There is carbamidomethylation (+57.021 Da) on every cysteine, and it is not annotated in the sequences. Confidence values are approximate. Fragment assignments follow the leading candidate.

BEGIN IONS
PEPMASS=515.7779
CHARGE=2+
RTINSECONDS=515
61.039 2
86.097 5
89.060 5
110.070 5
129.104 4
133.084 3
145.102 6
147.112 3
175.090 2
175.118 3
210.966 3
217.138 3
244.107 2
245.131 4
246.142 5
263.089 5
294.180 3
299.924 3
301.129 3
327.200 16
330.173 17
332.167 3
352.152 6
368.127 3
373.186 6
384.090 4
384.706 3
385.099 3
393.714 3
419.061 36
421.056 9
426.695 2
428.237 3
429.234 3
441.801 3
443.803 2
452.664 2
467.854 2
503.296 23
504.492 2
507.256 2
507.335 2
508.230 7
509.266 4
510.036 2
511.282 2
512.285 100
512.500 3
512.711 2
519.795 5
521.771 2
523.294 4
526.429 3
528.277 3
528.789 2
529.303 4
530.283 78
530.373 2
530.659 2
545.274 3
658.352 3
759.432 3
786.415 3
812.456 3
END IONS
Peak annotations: 175.118 [y1], 545.274 [y4], 658.352 [y5], 786.415 [y6], 393.714 [y6(2+)], 245.131 [b2], 373.186 [b3], 217.138 [a2], 507.256 [precursor-NH3(2+)], 86.097 [immonium L/I]
Proposed sequence: LMQLQNQR (90%)
Chemical formula: C42H75N15O13S; Calculated monoisotopic mass: 1029.5389 Da; Precursor error: +2.2 ppm; Intensity explained: 8%; Bonds covered: 4 of 7; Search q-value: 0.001; Observed mass: 1029.541 Da; Order not shown by the fragments: L1-M2, Q5-Q7

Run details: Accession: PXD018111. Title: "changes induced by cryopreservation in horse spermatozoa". The sample was sourced from Equus caballus. The sample: material: spermatozoa; method: UHPLC-Q-TOF MS/MS, positive mode. The enzyme used for digestion was trypsin. Which fragmentation method? CID.